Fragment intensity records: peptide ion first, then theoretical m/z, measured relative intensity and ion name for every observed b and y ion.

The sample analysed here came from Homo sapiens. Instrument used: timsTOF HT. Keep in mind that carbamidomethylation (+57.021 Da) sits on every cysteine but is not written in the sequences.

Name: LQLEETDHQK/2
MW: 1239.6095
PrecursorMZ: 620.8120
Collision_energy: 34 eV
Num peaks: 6
412.230 76 y3
484.277 100 b4
527.257 40 y4
628.305 61 y5
757.348 44 y6
999.474 75 y8

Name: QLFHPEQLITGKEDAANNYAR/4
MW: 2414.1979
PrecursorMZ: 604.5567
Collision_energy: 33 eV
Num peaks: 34
242.150 44 b2
246.156 40 y2
376.690 65 b6++
389.218 48 b3
409.219 100 y3
440.719 25 b7++
497.261 40 b8++
512.228 28 y9++
523.262 34 y4
526.277 40 b4
576.276 34 y10++
604.786 21 y11++
623.330 23 b5
637.305 64 y5
655.310 70 y12++
708.342 63 y6
711.852 60 y13++
752.373 31 b6
768.394 35 y14++
779.379 49 y7
832.424 89 y15++
880.431 21 b7
894.406 46 y8
896.945 28 y16++
945.471 41 y17++
946.979 29 b17++
993.515 16 b8
1023.449 44 y9
1106.599 16 b9
1151.544 34 y10
1208.565 18 y11
1264.668 16 b11
1309.613 13 y12
1535.781 25 y14

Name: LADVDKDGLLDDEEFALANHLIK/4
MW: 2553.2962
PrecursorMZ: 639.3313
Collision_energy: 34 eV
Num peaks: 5
642.346 62 b6
695.420 43 y6
757.373 44 b7
879.541 69 y8
1026.609 100 y9

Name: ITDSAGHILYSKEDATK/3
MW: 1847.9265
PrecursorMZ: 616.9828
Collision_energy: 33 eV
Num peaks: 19
319.198 42 y3
434.225 36 y4
488.235 25 b5
545.257 93 b6
563.267 18 y5
584.316 55 y10++
652.846 100 y11++
681.357 69 y12++
682.315 29 b7
691.362 58 y6
716.875 51 y13++
760.391 58 y14++
778.394 38 y7
795.400 27 b8
817.905 34 y15++
868.429 60 y16++
941.457 88 y8
1054.542 55 y9
1167.626 34 y10

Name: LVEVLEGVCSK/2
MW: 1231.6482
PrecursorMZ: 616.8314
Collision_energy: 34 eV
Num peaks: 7
342.202 38 b3
394.175 100 y3
550.265 27 y5
679.308 71 y6
792.392 33 y7
891.460 55 y8
1020.503 27 y9

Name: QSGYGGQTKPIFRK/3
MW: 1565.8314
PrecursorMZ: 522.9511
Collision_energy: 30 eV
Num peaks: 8
537.825 52 y9++
566.335 83 y10++
647.867 76 y11++
660.419 85 y5
676.378 100 y12++
719.894 68 y13++
788.514 21 y6
889.562 46 y7

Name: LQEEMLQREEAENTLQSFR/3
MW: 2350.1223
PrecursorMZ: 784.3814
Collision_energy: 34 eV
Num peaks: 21
242.150 78 b2
325.685 63 y5++
409.219 73 y3
537.278 100 y4
631.276 42 b5
643.806 92 b10++
650.362 45 y5
679.324 67 b11++
740.363 72 y12++
743.846 36 b12++
744.360 33 b6
751.410 35 y6
851.391 85 b14++
860.934 85 y14++
865.453 83 y7
926.455 71 y15++
990.976 53 y16++
994.495 28 y8
1055.497 71 y17++
1065.532 26 y9
1119.526 37 y18++

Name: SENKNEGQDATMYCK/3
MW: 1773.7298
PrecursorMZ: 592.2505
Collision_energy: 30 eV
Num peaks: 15
217.082 72 b2
307.143 100 y2
351.656 63 b6++
459.220 39 b4
470.207 38 y3
601.247 24 y4
702.295 40 y5
702.305 50 b6
759.327 22 b7
773.332 49 y6
779.835 31 y13++
844.356 33 y14++
888.359 11 y7
1002.412 34 b9
1073.439 48 y9

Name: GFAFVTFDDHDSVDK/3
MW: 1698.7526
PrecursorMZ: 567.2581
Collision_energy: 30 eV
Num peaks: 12
276.134 75 b3
423.203 94 b4
589.752 100 y10++
639.286 84 y11++
700.326 38 y6
712.820 42 y12++
748.339 44 y13++
815.353 42 y7
930.380 18 y8
1077.448 62 y9
1178.496 25 y10
1277.564 32 y11

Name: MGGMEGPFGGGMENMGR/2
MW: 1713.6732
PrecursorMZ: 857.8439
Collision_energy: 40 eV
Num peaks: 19
246.091 100 b3
363.181 37 y3
377.131 51 b4
477.224 37 y4
506.174 24 b5
563.195 30 b6
606.266 35 y5
737.307 25 y6
794.328 30 y7
807.316 30 b8
851.350 53 y8
908.371 38 y9
978.381 17 b11
1055.440 15 y10
1109.421 19 b12
1152.492 28 y11
1209.514 36 y12
1338.557 22 y13
1483.547 41 b15

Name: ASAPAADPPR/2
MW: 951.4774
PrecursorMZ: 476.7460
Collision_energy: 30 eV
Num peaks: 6
272.172 66 y2
369.224 54 y3
484.251 100 y4
626.326 23 y6
723.378 67 y7
794.416 76 y8

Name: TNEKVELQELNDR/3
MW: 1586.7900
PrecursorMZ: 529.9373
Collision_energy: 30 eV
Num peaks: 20
216.098 71 b2
290.146 67 y2
345.140 32 b3
404.189 38 y3
407.719 38 b7++
473.235 40 b4
517.273 89 y4
572.304 43 b5
622.336 47 y10++
646.315 65 y5
686.857 95 y11++
701.346 100 b6
743.878 43 y12++
774.374 33 y6
814.430 63 b7
887.458 16 y7
942.489 22 b8
1016.501 37 y8
1071.532 17 b9
1115.569 17 y9